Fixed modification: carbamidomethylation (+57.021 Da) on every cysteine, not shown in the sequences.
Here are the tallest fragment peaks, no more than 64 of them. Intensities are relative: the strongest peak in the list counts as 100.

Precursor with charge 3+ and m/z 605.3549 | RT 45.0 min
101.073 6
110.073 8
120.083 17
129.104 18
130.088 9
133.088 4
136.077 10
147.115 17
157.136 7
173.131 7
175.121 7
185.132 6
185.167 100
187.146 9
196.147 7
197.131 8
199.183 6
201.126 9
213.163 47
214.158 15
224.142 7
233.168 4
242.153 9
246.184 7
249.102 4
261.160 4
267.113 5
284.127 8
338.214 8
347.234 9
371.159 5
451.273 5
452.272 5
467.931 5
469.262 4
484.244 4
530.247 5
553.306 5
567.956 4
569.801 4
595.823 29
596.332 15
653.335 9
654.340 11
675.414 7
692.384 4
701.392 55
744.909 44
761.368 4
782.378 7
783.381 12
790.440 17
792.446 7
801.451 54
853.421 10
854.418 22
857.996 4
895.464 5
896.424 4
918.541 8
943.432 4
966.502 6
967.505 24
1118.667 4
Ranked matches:
1. VIISPADSLKN(deam)GTAVTVK - 0.99
Formula: C80H140N20O27 | Calculated monoisotopic mass: 1813.0197 Da | Explained intensity: 57% | Backbone bonds with an ion: 11 of 17 | Protein's organism: Carnobacterium maltaromaticum | Measured neutral mass: 1813.043 Da | Residues whose order the peaks leave open: P5-D7, S8-L9, G12-V15
Marked peaks: y1-H2O 129.104, y1-NH3 130.088, y1 147.115, internal-IS-CO 173.131, a2 185.167, internal-IS 201.126, b2 213.163, y2 246.184, internal-PAD 284.127, y7++ 338.214, y3 347.234, internal-SPAD 371.159, internal-PADSL 484.244, y7 675.414, y14-H2O++ 692.384, y14++ 701.392, y15++ 744.909, y8 790.440, y16-H2O++ 792.446, y16++ 801.451, y17++ 857.996, y9 918.541, y11 1118.667

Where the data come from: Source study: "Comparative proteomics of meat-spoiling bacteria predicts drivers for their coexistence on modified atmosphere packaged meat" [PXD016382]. The proteins were cleaved with trypsin. Instrument: Q Exactive HF-X, HCD.